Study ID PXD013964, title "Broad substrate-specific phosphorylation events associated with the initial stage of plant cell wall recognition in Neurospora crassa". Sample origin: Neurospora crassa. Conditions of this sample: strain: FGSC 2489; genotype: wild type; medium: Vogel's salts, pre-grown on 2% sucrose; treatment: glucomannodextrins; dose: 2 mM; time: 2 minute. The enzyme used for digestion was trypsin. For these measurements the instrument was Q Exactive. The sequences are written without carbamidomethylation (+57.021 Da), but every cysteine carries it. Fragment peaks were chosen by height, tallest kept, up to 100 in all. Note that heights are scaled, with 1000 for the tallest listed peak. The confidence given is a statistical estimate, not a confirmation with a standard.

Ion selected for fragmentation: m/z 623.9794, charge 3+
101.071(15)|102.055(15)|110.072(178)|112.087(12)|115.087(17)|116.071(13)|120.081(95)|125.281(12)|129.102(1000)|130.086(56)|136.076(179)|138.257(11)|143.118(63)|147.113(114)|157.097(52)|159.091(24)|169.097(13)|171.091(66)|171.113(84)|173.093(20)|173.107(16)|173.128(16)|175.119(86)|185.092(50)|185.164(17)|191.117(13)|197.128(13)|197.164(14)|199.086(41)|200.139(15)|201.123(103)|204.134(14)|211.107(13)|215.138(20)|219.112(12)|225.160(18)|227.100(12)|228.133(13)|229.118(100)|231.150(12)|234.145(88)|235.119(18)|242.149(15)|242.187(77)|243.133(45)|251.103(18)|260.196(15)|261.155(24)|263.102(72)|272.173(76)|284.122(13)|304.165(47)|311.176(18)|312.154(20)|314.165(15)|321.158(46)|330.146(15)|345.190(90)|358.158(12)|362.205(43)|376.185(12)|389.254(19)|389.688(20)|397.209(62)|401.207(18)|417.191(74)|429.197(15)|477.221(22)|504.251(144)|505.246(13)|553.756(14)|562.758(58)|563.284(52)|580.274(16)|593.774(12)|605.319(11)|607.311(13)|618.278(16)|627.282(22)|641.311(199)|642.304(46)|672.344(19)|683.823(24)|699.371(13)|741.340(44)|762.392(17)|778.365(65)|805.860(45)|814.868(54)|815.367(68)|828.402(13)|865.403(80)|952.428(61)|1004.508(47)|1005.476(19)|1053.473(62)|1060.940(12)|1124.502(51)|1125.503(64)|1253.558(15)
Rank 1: LKFDLEATSSHHSNQR
Confidence: high
Theoretical neutral mass: 1868.9129 Da; Error: +1.8 ppm; Explained intensity: 34%; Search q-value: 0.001; Protein: Endoplasmic reticulum vesicle protein 25 (erv-1, Q9HEK4); Position in protein: 21-36; Protein's organism: Neurospora crassa; Neutral mass: 1868.916 Da; Specificity: one end was not made by the enzyme
Labelled peaks: 101.07 Imm-Q; 102.06 Imm-E; 110.07 Imm-H; 112.09 Imm-R-NH3; 120.08 Imm-F; 175.12 y1; 225.16 b2-NH3; 242.19 b2; 312.15 y5-H2O²⁺; 321.16 y5²⁺; 358.16 int. DLE; 376.19 int. FDL; 389.25 b3; 389.69 y6²⁺; 429.20 int. DLEA; 504.25 y4; 553.76 y10-H2O²⁺; 562.76 y10²⁺; 618.28 y11-H2O²⁺; 627.28 y11²⁺; 641.31 y5; 683.82 y12²⁺; 741.34 y13²⁺; 778.37 y6; 805.86 y14-H2O²⁺; 814.87 y14²⁺; 815.37 y14²⁺ iso1; 865.40 y7; 952.43 y8; 1053.47 y9; 1124.50 y10; 1125.50 y10 iso1; 1253.56 y11